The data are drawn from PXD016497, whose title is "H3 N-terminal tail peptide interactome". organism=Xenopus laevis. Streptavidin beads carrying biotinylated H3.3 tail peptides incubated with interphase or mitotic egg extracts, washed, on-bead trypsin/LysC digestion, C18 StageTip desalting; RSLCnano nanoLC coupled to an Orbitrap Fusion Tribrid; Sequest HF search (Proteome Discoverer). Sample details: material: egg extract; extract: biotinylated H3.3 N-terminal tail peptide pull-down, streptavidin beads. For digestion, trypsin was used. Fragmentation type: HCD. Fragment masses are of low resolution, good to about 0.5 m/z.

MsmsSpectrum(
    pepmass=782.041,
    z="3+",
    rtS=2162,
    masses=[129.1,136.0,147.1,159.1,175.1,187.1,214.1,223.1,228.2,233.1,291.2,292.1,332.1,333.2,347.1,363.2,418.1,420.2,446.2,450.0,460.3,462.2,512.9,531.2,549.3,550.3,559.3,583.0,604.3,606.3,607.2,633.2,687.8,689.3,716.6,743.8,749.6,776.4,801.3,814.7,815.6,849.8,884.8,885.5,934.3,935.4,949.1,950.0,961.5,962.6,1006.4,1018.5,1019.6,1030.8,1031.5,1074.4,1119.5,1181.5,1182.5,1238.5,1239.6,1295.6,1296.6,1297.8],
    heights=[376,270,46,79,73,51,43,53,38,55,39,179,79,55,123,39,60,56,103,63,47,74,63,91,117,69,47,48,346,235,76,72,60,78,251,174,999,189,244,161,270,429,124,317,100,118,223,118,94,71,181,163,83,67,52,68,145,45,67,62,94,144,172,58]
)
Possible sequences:
1. VSYKAPS[+79.9663]VHGGYGGQGISVSSAR	95%
Modifications: phosphorylation on S7; Molecular formula: C98H155N30O35P; Calculated mass: 2343.1009 Da; Intensity explained: 51%; Bonds covered: 14 of 22; Neutral mass: 2343.101 Da; Stretches of unproven order: V1-S2, Y3-K4, S7-H9, G14-Q15, G16-I17, S18-V19, S21-A22
Fragment assignments: 136.0 [immonium Y]; 159.1 [a2]; 175.1 [y1]; 187.1 [b2]; 228.2 [y2-H2O]; 332.1 [b3-H2O]; 420.2 [y4]; 460.3 [b4-H2O]; 531.2 [b5-H2O]; 549.3 [b5]; 606.3 [y6]; 607.2 [y6 isotope]; 716.6 [y22-H3PO4 3+ or y15 2+]; 749.6 [p-H3PO4 3+]; 776.4 [y8]; 849.8 [y17 2+]; 934.3 [y19 2+]; 949.1 [y20-H3PO4 2+]; 961.5 [y10]; 962.6 [y10 isotope]; 1006.4 [b20 2+]; 1018.5 [y11]; 1019.6 [y11 isotope]; 1030.8 [y21-H3PO4 2+]; 1031.5 [b9-H2O]; 1181.5 [y12]; 1238.5 [y13]; 1295.6 [y14]